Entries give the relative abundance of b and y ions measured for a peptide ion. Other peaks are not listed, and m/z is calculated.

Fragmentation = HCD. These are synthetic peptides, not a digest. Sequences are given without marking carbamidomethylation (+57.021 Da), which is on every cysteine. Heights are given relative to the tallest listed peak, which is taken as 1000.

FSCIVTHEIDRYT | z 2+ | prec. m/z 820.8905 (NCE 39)
(120.066,37) "y1"
(235.108,241) "b2"
(283.129,74) "y2"
(395.138,685) "b3"
(439.230,1000) "y3"
(467.225,500) "y7++"
(508.222,74) "b4"
(517.749,93) "y8++"
(554.257,185) "y4"
(567.283,37) "y9++"
(667.341,426) "y5"
(708.339,37) "b6"
(796.384,481) "y6"
(933.442,629) "y7"
(974.440,19) "b8"
(1034.490,759) "y8"
(1133.559,537) "y9"
(1246.643,148) "y10"
(1406.673,37) "y11"
(1493.705,37) "y12"

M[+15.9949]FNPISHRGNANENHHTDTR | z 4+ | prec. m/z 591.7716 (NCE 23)
(276.167,875) "y2"
(295.111,250) "b2"
(652.644,750) "y17+++"
(690.658,500) "y18+++"
(696.973,1000) "b18+++"

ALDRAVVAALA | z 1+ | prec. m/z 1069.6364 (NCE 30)
(456.257,280) "b4"
(626.362,120) "b6"
(725.430,190) "b7"
(770.488,1000) "y8"
(796.468,140) "b8"
(867.505,230) "b9"
(980.589,360) "b10"
(998.599,480) "y10"

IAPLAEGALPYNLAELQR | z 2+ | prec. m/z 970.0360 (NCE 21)
(175.119,40) "y1"
(282.181,50) "b3"
(303.178,30) "y2"
(395.265,40) "b4"
(416.262,50) "y3"
(466.302,90) "b5"
(545.304,50) "y4"
(595.345,140) "b6"
(616.341,40) "y5"
(652.366,160) "b7"
(723.404,310) "b8"
(729.425,20) "y6"
(772.907,20) "y14++"
(836.488,650) "b9"
(843.468,30) "y7"
(877.975,800) "y16++"
(913.494,30) "y17++"
(1006.532,10) "y8"
(1096.604,10) "b11"
(1103.584,1000) "y9"
(1216.668,200) "y10"
(1287.706,50) "y11"
(1323.731,10) "b13"
(1344.727,150) "y12"
(1394.768,10) "b14"
(1473.770,90) "y13"
(1523.810,10) "b15"
(1544.807,40) "y14"

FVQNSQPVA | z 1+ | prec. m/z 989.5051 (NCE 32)
(189.123,170) "y2"
(247.144,390) "b2"
(286.176,780) "y3"
(375.203,1000) "b3"
(414.235,120) "y4"
(489.246,420) "b4"
(576.278,700) "b5"
(704.336,210) "b6"
(801.389,50) "b7"
(900.457,40) "b8"

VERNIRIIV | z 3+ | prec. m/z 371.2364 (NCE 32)
(118.086,110) "y1"
(229.118,20) "b2"
(231.170,20) "y2"
(384.727,1000) "b6++"
(441.269,170) "b7++"
(442.295,60) "y7++"
(497.811,80) "b8++"
(499.262,30) "b4"
(500.355,30) "y4"
(506.817,230) "y8++"
(612.346,30) "b5"
(727.482,20) "y6"

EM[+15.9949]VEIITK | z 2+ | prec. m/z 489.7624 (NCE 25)
(147.113,220) "y1"
(248.160,620) "y2"
(277.085,170) "b2"
(351.723,70) "y6++"
(361.245,800) "y3"
(376.154,40) "b3"
(425.241,130) "y7++"
(474.329,570) "y4"
(505.196,20) "b4"
(603.371,860) "y5"
(618.280,30) "b5"
(702.440,1000) "y6"
(731.364,10) "b6"
(849.475,20) "y7"

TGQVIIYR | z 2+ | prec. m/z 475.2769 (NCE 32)
(159.076,240) "b2"
(175.119,360) "y1"
(282.679,20) "y4++"
(287.135,430) "b3"
(338.182,260) "y2"
(386.203,110) "b4"
(451.266,500) "y3"
(499.287,20) "b5"
(564.350,1000) "y4"
(663.419,810) "y5"
(791.477,160) "y6"
(848.499,150) "y7"